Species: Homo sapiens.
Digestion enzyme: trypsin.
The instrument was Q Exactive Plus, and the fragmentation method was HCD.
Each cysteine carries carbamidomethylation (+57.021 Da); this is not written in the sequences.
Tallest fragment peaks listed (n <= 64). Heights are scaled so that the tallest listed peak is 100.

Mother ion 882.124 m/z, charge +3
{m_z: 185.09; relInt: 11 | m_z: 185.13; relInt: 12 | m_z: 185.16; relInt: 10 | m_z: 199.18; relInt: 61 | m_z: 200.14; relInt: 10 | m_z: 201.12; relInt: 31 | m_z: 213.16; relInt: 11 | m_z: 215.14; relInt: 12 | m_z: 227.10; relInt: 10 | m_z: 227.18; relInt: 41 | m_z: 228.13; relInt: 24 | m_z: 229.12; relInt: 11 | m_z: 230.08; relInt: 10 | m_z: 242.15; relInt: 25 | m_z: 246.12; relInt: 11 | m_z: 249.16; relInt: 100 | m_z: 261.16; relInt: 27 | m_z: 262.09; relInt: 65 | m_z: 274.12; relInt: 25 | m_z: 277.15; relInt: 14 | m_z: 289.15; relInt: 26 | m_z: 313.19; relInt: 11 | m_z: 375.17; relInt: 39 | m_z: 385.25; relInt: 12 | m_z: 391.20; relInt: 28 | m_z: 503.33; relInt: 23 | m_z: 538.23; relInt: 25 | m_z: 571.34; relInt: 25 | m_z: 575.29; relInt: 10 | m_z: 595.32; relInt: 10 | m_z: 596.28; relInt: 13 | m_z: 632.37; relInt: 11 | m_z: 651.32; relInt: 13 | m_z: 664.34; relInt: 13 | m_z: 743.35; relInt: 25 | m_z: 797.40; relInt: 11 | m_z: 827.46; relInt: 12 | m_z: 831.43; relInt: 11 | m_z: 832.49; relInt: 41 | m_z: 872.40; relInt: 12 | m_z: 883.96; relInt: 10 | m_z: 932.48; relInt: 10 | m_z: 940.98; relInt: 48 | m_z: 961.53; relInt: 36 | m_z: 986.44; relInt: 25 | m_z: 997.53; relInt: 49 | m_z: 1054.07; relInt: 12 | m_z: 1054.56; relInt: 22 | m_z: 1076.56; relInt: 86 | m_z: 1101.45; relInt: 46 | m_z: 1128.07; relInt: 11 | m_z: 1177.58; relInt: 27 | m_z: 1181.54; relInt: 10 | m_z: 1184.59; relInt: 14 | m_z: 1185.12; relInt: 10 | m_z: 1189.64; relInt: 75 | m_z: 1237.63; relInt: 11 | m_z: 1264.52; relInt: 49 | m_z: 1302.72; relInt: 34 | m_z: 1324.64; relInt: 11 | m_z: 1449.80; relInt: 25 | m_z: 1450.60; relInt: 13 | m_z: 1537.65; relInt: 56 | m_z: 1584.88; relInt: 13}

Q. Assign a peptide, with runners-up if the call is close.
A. YINM[Oxidation]LINDTTFLLDESLESLKR
Match confidence: near certain

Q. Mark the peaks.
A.
- y4, 503.33
- y5, 632.37
- y7, 832.49
- y8, 961.53
- y9, 1076.56
- y10, 1189.64
- y10²⁺, 595.32
- y11, 1302.72
- y12, 1449.80
- y15²⁺, 883.96
- y16²⁺, 940.98
- y17²⁺, 997.53
- y18²⁺, 1054.07
- b2, 277.15
- b3, 391.20
- b4, 538.23
- b5, 651.32
- y3-NH3²⁺, 200.14
- y16-NH3²⁺, 932.48
- a2, 249.16
- int LI-CO, 199.18
- int SL, 201.12
- int LI, 227.18
- int IN, 228.13
- int LD, 229.12
- int ND, 230.08
- int FL, 261.16
- int NM[Oxidation], 262.09
- int INM[Oxidation], 375.17
- y18²⁺ M+1, 1054.56

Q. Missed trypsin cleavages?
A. 1 found, after K21.